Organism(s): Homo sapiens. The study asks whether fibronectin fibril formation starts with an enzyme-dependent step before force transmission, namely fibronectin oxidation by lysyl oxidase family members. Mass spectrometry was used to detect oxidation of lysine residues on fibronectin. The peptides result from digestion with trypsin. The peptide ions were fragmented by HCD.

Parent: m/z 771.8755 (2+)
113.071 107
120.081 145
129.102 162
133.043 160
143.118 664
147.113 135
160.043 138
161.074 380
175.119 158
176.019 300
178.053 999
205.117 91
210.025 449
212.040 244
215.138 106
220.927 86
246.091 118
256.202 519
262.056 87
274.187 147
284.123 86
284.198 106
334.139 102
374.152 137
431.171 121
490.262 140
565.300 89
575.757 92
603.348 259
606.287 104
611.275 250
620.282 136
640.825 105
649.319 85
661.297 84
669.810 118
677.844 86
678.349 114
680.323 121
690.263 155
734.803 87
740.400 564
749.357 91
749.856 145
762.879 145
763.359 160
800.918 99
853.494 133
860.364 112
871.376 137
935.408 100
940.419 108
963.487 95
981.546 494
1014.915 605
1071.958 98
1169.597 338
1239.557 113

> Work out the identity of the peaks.
175.12 y1 +R | 274.19 y2 +V | 490.26 y4 +SE | 603.35 y5 +L | 740.40 y6 +H | 853.49 y7 +I | 981.55 y9 +GA | 1169.60 y11 +GM | 677.84 y13^2+ +GQ | 246.09 b2 +[Carbamidomethyl]-MG | 374.15 b3 +Q | 431.17 b4 +G | 690.26 b7 +MGA | 940.42 b9 +IH | 640.83 y12-NH3^2+ | 161.07 a1 | 762.88 parent-H2O^2+ | 763.36 parent-NH3^2+ | 678.35 y13^2+ isotope

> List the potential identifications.
[Carbamidomethyl]-MGQGMGAIHLSEVR (85%); or another sequence or form (15%)

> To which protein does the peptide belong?
Lysyl oxidase homolog 3 (LOXL3, P58215), residues 362 to 375.

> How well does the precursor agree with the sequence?
From the calculated m/z, 771.8794, an error of -5.1 ppm follows.

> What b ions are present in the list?
b2, b3, b4, b7 and b9.